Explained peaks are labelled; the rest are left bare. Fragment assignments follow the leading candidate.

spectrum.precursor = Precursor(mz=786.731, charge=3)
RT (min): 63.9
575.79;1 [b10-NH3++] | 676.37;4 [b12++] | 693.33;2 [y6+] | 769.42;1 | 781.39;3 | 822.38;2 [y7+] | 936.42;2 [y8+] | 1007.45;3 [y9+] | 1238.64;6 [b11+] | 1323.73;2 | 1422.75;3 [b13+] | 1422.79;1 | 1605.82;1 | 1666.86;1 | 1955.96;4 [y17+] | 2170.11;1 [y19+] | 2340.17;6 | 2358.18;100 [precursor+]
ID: TSTIHVDVEK[Carbamidomethyl]AIANEDAFNAR [20%]; else TSTIH[Carbamidomethyl]VDVEKAIANEDAFNAR [15%]
Neutral mass: 2357.171 Da

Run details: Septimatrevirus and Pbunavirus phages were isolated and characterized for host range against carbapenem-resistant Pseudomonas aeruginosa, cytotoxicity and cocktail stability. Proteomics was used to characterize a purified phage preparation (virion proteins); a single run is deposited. Proteins were digested with trypsin. The spectra were recorded on timsTOF HT.